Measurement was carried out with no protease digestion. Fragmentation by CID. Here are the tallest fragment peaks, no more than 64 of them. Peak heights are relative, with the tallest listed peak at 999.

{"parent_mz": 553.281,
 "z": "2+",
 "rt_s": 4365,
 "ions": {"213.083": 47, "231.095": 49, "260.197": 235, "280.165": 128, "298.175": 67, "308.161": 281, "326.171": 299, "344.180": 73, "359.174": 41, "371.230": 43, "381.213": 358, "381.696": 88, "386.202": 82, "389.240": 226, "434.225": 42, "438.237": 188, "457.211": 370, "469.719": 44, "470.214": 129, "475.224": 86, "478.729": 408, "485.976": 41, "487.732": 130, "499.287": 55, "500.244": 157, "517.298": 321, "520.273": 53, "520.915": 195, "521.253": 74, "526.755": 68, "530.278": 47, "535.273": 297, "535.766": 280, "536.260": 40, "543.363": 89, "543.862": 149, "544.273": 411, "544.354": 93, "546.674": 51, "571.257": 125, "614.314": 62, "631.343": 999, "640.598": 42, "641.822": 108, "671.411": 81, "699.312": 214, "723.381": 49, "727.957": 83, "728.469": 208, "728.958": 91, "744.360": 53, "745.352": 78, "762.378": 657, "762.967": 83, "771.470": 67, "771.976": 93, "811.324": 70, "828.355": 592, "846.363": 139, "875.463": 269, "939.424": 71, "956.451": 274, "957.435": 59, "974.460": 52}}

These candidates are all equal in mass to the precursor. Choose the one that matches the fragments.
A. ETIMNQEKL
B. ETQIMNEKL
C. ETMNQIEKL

(A)
Matches among the b and y ions: 14 for A, 8 for B and 8 for C.

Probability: 0.99
Fragment assignments:
y2 +KL: 260.20
y3 +E: 389.24
y4 +Q: 517.30
y5 +N: 631.34
y6 +M: 762.38
y6++: 381.70
y7 +I: 875.46
y7++: 438.24
b2 +ET: 231.10
b3 +I: 344.18
b4 +M: 475.22
b7 +NQE: 846.36
b8 +K: 974.46
b8++: 487.73
y3-H2O: 371.23
y4-H2O: 499.29
y5-NH3: 614.31
y6-H2O: 744.36
y6-NH3: 745.35
b2-H2O: 213.08
b3-H2O: 326.17
b4-H2O: 457.21
b5-H2O: 571.26
b6-H2O: 699.31
b7-H2O: 828.36
b8-H2O: 956.45
b8-NH3: 957.44
b8-H2O++: 478.73
prec-H2O++: 544.27
int(IMN): 359.17
int(QEK): 386.20
int(NQEK): 500.24